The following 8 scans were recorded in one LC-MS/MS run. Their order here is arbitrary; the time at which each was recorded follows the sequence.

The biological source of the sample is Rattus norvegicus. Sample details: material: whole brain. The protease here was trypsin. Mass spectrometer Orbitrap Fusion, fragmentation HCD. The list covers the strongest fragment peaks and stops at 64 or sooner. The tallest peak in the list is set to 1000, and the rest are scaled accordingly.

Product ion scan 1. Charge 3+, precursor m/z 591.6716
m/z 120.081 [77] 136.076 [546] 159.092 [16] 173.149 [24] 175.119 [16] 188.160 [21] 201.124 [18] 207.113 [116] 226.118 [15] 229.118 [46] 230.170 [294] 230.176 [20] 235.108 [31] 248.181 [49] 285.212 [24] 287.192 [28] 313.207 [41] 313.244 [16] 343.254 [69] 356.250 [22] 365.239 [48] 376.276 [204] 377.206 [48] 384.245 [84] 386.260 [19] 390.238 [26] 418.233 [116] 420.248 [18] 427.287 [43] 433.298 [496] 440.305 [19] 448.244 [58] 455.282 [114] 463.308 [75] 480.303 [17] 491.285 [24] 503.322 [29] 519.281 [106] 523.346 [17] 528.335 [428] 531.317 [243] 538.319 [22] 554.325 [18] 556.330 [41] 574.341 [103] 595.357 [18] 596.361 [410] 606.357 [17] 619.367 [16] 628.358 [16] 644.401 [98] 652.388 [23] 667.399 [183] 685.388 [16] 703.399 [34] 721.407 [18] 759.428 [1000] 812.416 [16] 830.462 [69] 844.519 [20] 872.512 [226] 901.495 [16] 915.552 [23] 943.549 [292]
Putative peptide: [TMT6plex]-GMLLDLAYAYGK[TMT6plex]
Probability correct: 99%
Other candidates: none in contention
Ions assigned: y1 = 376.28 | y2 = 433.30 | y3 = 596.36 | y4 = 667.40 | y5 = 830.46 | y6 = 901.50 | b1 = 287.19 | b2 = 418.23 | b3 = 531.32 | b4 = 644.40 | b5 = 759.43 | b6 = 872.51 | b7 = 943.55 | a2 = 390.24 | a3 = 503.32 | a6 = 844.52 | a7 = 915.55 | internal LD-CO = 201.12 | internal AY-CO = 207.11 | internal LD = 229.12 | internal AY = 235.11 | Y immonium = 136.08 | whole tag = 230.17
Eluted at 58.5 min

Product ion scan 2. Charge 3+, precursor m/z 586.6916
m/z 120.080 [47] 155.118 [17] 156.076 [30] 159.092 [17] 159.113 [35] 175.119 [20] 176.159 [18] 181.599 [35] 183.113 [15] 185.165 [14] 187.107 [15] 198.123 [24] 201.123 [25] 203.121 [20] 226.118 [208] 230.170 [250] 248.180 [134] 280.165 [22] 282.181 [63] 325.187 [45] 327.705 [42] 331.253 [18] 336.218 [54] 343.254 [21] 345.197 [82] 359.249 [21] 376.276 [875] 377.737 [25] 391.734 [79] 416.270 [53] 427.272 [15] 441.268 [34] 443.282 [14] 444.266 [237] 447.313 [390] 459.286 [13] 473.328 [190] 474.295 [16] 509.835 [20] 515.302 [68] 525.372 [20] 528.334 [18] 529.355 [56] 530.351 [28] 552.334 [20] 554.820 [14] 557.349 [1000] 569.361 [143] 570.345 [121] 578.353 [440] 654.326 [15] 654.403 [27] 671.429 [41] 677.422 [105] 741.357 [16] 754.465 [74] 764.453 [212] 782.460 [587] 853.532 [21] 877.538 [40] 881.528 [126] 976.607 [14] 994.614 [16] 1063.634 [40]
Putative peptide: [TMT6plex]-DVLPQVLSVMAK[TMT6plex]
Probability correct: 99%
Other candidates: none in contention
Ions assigned: y1 = 376.28 | y2 = 447.31 | y3 = 578.35 | y4 = 677.42 | y5 = 764.45 | y6 = 877.54 | y7 = 976.61 | b1 = 345.20 | b2 = 444.27 | b3 = 557.35 | b4 = 654.40 | b5 = 782.46 | b6 = 881.53 | b7 = 994.61 | y1-NH3 = 359.25 | b8-H2O = 1063.63 | a2 = 416.27 | a3 = 529.36 | a5 = 754.47 | a6 = 853.53 | internal SV-CO = 159.11 | internal LS-H2O = 183.11 | internal SV = 187.11 | internal PQ-CO = 198.12 | internal LS = 201.12 | internal PQ = 226.12 | internal PQV = 325.19 | whole tag = 230.17
Eluted at 57.3 min

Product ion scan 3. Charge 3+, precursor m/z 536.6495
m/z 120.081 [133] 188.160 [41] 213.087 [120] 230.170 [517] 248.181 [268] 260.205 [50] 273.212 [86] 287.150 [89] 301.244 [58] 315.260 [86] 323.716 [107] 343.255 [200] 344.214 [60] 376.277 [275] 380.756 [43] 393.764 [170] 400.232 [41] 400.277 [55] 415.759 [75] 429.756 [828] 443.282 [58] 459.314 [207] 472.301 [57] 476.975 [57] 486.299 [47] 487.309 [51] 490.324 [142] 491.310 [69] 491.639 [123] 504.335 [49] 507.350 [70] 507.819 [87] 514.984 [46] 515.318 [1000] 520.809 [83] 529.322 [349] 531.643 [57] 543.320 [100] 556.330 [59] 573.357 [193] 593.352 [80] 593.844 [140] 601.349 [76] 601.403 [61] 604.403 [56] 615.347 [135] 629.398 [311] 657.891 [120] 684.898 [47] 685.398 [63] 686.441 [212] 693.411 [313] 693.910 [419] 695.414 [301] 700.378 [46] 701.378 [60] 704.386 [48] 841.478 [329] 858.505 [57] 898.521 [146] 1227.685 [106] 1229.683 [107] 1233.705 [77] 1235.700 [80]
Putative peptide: [TMT6plex]-LFRPDLNM[Oxidation]K[TMT6plex]
Probability correct: 99%
Other candidates: none in contention
Ions assigned: y1 = 376.28 | b1 = 343.26 | b2 = 490.32 | b3 2+ = 323.72 | b5 = 858.51 | b5 2+ = 429.76 | b6 2+ = 486.30 | b7 2+ = 543.32 | y2-CH4SO = 459.31 | y3-CH4SO = 573.36 | y4-CH4SO = 686.44 | y6-CH4SO = 898.52 | b3-NH3 = 629.40 | b5-NH3 = 841.48 | a1 = 315.26 | parent-CH4SO 3+ = 515.32 | F immonium = 120.08 | whole tag = 230.17
Eluted at 31.0 min

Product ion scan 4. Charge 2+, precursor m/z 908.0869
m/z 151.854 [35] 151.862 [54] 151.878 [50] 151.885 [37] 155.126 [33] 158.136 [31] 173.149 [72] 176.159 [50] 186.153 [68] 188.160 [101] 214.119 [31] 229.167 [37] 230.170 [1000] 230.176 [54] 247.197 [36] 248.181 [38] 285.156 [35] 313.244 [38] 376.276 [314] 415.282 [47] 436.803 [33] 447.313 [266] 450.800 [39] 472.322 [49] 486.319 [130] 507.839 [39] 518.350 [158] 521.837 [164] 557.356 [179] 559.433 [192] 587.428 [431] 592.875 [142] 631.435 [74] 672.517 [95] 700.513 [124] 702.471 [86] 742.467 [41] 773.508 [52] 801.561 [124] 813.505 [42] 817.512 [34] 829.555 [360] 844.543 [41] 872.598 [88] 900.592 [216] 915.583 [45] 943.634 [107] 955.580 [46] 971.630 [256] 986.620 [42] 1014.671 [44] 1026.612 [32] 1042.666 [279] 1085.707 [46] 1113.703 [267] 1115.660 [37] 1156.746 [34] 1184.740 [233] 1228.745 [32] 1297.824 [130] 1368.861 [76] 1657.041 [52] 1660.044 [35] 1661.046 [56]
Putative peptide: [TMT6plex]-K[TMT6plex]LEAAAAALAAK[TMT6plex]
Probability correct: 99%
Other candidates: none in contention
Ions assigned: y1 = 376.28 | y2 = 447.31 | y3 = 518.35 | y4 = 631.44 | y5 = 702.47 | y6 = 773.51 | y7 = 844.54 | y8 = 915.58 | y9 = 986.62 | y10 = 1115.66 | y11 = 1228.75 | b1 = 587.43 | b2 = 700.51 | b3 = 829.56 | b4 = 900.59 | b5 = 971.63 | b6 = 1042.67 | b6 2+ = 521.84 | b7 = 1113.70 | b7 2+ = 557.36 | b8 = 1184.74 | b8 2+ = 592.88 | b9 = 1297.82 | b10 = 1368.86 | a1 = 559.43 | a2 = 672.52 | a3 = 801.56 | a4 = 872.60 | a5 = 943.63 | a6 = 1014.67 | a7 = 1085.71 | a8 = 1156.75 | internal AAA = 214.12 | internal AAAA = 285.16 | whole tag = 230.17
Eluted at 39.3 min

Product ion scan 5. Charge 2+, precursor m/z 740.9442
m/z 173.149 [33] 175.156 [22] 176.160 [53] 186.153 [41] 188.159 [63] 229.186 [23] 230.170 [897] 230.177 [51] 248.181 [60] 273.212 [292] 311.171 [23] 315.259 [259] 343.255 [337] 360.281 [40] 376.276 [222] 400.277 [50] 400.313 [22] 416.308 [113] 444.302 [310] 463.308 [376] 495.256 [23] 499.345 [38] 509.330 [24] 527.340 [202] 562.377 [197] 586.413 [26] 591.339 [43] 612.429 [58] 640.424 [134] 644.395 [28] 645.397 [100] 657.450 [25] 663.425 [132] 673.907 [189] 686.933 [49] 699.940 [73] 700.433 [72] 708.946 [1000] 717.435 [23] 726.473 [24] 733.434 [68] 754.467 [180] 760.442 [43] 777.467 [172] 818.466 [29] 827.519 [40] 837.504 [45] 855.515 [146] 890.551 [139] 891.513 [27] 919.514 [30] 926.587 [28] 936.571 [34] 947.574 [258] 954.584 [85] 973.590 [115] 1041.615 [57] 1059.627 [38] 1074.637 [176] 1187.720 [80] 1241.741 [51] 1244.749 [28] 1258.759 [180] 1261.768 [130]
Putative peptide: [TMT6plex]-LTM[Oxidation]LNTVSK[TMT6plex]
Probability correct: 99%
Other candidates: none in contention
Ions assigned: y1 = 376.28 | y2 = 463.31 | y3 = 562.38 | y4 = 663.43 | y5 = 777.47 | y6 = 890.55 | b1 = 343.26 | b2 = 444.30 | b3 = 591.34 | b5 = 818.47 | b6 = 919.51 | y5-NH3 = 760.44 | y7-CH4SO = 973.59 | y8-CH4SO = 1074.64 | b3-CH4SO = 527.34 | b4-CH4SO = 640.42 | b5-CH4SO = 754.47 | b6-CH4SO = 855.52 | b7-CH4SO = 954.58 | b8-CH4SO = 1041.62 | a1 = 315.26 | a2 = 416.31 | a6 = 891.51 | parent-CH4SO 2+ = 708.95 | whole tag = 230.17
Eluted at 30.9 min

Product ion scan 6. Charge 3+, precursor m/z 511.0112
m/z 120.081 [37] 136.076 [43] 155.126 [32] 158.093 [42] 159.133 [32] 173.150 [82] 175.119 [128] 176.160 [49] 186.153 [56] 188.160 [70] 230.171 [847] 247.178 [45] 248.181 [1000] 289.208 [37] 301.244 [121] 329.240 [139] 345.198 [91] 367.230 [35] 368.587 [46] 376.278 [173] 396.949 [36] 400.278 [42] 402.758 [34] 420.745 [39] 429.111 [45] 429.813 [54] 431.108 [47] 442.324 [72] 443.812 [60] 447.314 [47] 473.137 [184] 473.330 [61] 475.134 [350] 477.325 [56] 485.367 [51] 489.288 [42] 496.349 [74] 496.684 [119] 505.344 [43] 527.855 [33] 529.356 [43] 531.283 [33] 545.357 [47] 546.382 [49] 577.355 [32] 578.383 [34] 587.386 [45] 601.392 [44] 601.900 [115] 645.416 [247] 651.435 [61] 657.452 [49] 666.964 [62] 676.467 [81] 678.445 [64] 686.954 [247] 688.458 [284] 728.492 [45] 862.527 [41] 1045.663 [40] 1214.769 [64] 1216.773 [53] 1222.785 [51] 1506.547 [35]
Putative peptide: [TMT6plex]-VISK[TMT6plex]PATK[TMT6plex]
Probability correct: 98%
Other candidates: none in contention
Ions assigned: y1 = 376.28 | y2 = 477.33 | y4 = 645.42 | y6 2+ = 545.36 | y7 2+ = 601.90 | b1 = 329.24 | b2 = 442.32 | b3 = 529.36 | b4 2+ = 443.81 | b6 2+ = 527.86 | b7 2+ = 578.38 | a1 = 301.24 | whole tag = 230.17
Eluted at 21.2 min

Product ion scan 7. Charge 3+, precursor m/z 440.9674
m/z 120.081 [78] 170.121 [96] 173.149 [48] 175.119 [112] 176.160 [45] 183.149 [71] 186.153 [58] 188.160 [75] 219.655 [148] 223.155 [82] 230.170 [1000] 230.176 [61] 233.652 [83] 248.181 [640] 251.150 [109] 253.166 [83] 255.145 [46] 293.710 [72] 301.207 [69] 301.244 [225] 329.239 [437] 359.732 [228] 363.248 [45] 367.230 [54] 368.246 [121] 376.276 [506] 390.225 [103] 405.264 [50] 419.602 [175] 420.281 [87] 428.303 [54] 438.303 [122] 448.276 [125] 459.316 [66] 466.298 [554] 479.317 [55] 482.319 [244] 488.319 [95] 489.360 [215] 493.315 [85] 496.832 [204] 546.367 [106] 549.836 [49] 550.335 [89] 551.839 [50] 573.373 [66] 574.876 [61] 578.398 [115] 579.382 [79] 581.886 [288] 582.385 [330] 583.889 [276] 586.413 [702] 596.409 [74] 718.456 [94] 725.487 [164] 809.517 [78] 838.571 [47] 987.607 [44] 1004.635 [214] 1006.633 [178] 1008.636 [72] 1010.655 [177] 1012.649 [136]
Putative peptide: [TMT6plex]-VHLRPLK[TMT6plex]
Probability correct: 99%
Other candidates: none in contention
Ions assigned: y1 = 376.28 | y2 = 489.36 | y3 = 586.41 | y3 2+ = 293.71 | y5 2+ = 428.30 | y6 2+ = 496.83 | b1 = 329.24 | b2 = 466.30 | b2 2+ = 233.65 | b3 = 579.38 | b4 2+ = 368.25 | y4-NH3 = 725.49 | y4-NH3 2+ = 363.25 | y5-NH3 = 838.57 | y6-NH3 2+ = 488.32 | b4-NH3 = 718.46 | b4-NH3 2+ = 359.73 | a1 = 301.24 | a2 = 438.30 | whole tag = 230.17
Eluted at 19.6 min

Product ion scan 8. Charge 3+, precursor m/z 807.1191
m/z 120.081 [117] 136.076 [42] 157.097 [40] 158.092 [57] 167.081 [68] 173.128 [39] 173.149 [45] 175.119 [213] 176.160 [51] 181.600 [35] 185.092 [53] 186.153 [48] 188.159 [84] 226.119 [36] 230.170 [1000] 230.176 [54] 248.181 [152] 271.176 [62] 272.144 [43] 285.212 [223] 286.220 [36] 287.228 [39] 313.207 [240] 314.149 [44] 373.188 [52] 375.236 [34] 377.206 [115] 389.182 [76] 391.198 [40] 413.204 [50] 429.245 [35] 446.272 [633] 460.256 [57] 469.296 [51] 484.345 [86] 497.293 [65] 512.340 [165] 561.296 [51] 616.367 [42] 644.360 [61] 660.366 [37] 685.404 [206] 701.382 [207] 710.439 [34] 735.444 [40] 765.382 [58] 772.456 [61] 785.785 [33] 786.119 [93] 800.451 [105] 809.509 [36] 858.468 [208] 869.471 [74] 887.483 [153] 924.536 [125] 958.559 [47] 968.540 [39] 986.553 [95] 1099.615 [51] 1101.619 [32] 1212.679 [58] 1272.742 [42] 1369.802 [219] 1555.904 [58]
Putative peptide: [TMT6plex]-M[Oxidation]PSFGVSVPGK[TMT6plex]PTVDASLR
Probability correct: 99%
Other candidates: none in contention
Ions assigned: y1 = 175.12 | y3 = 375.24 | y4 = 446.27 | y6 = 660.37 | y8 = 858.47 | y10 = 1272.74 | y11 = 1369.80 | y11 2+ = 685.40 | y13 = 1555.90 | b1 = 377.21 | b3 = 561.30 | b5 = 765.38 | y1-NH3 = 158.09 | y2-NH3 = 271.18 | y4-NH3 = 429.25 | b3-CH4SO = 497.29 | b4-CH4SO = 644.36 | b5-CH4SO = 701.38 | b6-CH4SO = 800.45 | b7-CH4SO = 887.48 | b8-CH4SO = 986.55 | parent-CH4SO 3+ = 785.79 | internal PSFG = 389.18 | internal SFGV = 391.20 | internal PTVD = 413.20 | internal PGK[TMT6plex] = 512.34 | internal PGK[TMT6plex]PT = 710.44 | internal PGK[TMT6plex]PTV = 809.51 | F immonium = 120.08 | whole tag = 230.17
Eluted at 39.0 min